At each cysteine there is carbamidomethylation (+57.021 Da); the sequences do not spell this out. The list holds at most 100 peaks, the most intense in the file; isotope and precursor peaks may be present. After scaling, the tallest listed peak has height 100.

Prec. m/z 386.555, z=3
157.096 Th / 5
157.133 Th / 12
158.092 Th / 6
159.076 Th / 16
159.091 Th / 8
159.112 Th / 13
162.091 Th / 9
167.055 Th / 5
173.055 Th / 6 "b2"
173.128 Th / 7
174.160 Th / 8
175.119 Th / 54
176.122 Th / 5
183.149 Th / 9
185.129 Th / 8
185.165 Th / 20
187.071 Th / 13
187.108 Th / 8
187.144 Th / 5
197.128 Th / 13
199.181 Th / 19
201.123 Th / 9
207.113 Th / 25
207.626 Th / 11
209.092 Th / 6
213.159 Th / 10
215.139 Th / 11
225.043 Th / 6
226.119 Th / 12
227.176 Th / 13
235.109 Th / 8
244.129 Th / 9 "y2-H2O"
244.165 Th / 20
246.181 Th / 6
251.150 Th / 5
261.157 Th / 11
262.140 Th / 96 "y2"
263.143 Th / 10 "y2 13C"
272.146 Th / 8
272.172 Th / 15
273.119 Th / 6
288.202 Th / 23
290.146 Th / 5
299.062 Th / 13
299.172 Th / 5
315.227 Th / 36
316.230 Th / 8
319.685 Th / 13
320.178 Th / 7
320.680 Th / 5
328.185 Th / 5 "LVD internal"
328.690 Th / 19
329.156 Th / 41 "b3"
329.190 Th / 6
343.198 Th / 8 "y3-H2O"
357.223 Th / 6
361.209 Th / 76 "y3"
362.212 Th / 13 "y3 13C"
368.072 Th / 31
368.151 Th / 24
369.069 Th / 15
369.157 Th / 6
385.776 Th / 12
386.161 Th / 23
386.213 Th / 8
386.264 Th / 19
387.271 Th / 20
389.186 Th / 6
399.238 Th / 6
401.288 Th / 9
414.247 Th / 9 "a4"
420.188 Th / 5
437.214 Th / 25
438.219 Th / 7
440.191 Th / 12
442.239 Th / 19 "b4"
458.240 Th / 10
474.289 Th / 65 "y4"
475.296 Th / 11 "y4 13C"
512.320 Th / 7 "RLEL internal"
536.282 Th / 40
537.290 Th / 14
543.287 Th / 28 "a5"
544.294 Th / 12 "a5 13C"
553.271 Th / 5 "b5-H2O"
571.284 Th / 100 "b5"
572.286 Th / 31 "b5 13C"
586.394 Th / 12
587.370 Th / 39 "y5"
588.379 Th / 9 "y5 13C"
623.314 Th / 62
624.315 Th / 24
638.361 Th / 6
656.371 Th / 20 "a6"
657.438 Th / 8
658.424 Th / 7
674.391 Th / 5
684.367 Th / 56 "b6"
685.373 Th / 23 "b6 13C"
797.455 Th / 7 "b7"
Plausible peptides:
#1 GDRLELLVDK [about even]
#2 GDRIELLVDK [about even]
Observed mass: 1156.643 Da

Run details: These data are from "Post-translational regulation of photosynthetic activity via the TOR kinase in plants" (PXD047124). Source species: Nicotiana benthamiana. Experimental condition: material: leaf; treatment: biotin labelling; time: 2 h; extract: streptavidin enrichment of biotinylated proteins. For digestion, trypsin was used. Instrument: Q Exactive; fragmentation: HCD.